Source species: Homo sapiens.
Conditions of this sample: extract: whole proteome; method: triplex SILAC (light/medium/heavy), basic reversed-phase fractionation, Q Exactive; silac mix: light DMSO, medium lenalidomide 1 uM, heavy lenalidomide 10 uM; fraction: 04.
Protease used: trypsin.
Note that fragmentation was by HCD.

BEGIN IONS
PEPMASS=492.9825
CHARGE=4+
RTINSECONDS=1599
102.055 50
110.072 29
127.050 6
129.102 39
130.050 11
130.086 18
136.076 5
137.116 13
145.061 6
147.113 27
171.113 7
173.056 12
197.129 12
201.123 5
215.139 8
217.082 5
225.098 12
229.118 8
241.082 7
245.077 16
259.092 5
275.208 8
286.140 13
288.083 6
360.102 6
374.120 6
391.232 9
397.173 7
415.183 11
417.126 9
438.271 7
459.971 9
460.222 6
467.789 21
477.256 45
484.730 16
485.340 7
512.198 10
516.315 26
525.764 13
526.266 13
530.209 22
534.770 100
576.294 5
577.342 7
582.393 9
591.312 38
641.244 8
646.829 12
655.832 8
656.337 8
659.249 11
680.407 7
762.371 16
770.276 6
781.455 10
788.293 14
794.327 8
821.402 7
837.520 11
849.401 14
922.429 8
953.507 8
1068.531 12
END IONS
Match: LGDEDEEIDGDTNKYKK
ID confidence: 99%
Mods: none; Molecular formula: C82H129N21O35; Calculated monoisotopic mass: 1967.8960 Da; Protein match: DNA polymerase alpha catalytic subunit (POLA1, P09884); Protein's organism: Homo sapiens; Order not fixed by the main ion series: L1-G2, G10-D11, N13-K14
Identified fragments: E immonium 102.055, y1-H2O 129.102, y1-NH3 130.086, Y immonium 136.076, internal-GD-CO 145.061, y1 147.113, b2 171.113, internal-GD 173.056, internal-ID-CO 201.123, internal-DT 217.082, internal-ID 229.118, internal-EE-H2O 241.082, internal-DE 245.077, internal-EE 259.092, y2 275.208, b3 286.140, internal-DGD 288.083, internal-DED 360.102, internal-EDE 374.120, y6 2+ 391.232, b4-H2O 397.173, b4 415.183, internal-GDED 417.126, y3 438.271, y8 2+ 477.256, b5-H2O 512.198, y9-H2O 2+ 525.764, y9-H2O 2+ isotope 526.266, b5 530.209, y9 2+ 534.770, y10 2+ 591.312, b6-H2O 641.244, y11-H2O 2+ 646.829, y11 2+ 655.832, y11 2+ isotope 656.337, b6 659.249, y5 680.407, b7-H2O 770.276, y6 781.455, b7 788.293, y8 953.507, y9 1068.531